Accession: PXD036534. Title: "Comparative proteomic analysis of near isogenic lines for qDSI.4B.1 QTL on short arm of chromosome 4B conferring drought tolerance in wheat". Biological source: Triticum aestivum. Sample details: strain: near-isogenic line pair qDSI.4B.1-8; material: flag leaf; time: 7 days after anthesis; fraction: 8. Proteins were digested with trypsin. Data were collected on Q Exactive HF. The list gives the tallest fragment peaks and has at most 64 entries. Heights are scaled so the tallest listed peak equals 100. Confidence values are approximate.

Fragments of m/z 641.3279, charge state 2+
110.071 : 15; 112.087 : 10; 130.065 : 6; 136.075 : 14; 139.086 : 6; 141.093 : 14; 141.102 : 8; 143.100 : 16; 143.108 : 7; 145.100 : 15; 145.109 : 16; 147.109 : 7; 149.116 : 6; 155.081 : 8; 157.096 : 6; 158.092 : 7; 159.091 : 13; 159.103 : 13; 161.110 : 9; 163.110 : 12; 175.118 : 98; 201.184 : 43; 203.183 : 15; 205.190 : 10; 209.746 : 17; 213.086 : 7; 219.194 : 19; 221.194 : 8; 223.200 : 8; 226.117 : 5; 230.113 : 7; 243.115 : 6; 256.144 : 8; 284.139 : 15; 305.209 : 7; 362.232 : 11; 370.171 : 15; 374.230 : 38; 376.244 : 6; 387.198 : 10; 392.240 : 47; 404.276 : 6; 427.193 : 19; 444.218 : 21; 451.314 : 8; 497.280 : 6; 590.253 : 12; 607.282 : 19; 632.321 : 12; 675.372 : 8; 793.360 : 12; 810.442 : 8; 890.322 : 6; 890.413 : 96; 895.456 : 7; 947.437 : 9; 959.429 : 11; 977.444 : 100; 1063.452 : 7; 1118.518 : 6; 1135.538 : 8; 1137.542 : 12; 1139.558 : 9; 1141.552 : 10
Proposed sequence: [iTRAQ8plex]-SPWYGPDR [0.99]
Mods: an iTRAQ 8-plex tag on the N-terminus | Chemical formula: C52[13C]7H84N15[15N]O16 | Calculated mass: 1280.6456 Da | Share of listed intensity explained: 46% | Backbone bonds with an ion: 6 of 7 | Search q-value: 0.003 | Order not shown by the fragments: P6-D7
Marked peaks: 112.087 Imm-R-NH3 | 136.075 Imm-Y | 155.081 int. GP | 158.092 y1-NH3 | 159.091 Imm-W | 175.118 y1 | 213.086 int. PD | 256.144 int. PW-CO | 284.139 int. PW | 305.209 cleaved tag | 370.171 y3-NH3 | 387.198 y3 | 392.240 b1 | 427.193 y4-NH3 | 444.218 y4 | 590.253 y5-NH3 | 607.282 y5 | 632.321 prec-H2O²⁺ | 675.372 b3 | 793.360 y6 | 890.413 y7 | 895.456 b5